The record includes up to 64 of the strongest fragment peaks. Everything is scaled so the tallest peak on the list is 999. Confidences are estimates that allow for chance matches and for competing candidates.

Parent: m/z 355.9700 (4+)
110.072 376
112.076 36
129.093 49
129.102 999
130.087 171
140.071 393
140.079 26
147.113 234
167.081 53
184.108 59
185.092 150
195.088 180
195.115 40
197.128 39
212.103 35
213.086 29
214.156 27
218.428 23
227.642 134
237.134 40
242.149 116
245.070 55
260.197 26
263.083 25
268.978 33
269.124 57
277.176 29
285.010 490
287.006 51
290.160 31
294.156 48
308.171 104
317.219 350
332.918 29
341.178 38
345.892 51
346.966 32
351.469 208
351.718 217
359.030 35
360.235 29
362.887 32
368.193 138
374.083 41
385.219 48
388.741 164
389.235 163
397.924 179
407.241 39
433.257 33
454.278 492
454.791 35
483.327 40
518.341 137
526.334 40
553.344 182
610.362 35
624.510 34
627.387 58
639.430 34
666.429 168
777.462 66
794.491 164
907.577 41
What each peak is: 147.11: y1+ +K, 260.20: y2+ +L, 317.22: y3+ +G, 454.28: y4+ +H, 227.64: y4++, 553.34: y5+ +V, 277.18: y5++, 666.43: y6+ +L, 794.49: y7+ +Q, 907.58: y8+ +I, 518.34: y9++ +K, 345.89: y9+++, 140.07: b1+ +[Acetyl]-P, 627.39: b5+, 129.10: y1-H2O+, 130.09: y1-NH3+, 777.46: y7-NH3+, 389.24: y7-NH3++, 269.12: b2-H2O+, 368.19: b3-H2O+, 610.36: b5-NH3+, 112.08: a1+, 351.47: precursor-H2O++++, 351.72: precursor-NH3++++, 195.09: int(HG), 214.16: int(IQ-CO), 237.13: int(VH), 242.15: int(IQ), 294.16: int(VHG), 308.17: int(HGL), 407.24: int(LVHG), 483.33: int(KIQL), 110.07: imm. H
Putative peptide: [Acetyl]-PFVKIQLVHGLK (90%)
Error: -6.5 ppm | Bond coverage: 10 of 11 | Residues whose order the peaks leave open: F2-V3

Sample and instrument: Taxonomy: Homo sapiens. Which fragmentation method? HCD.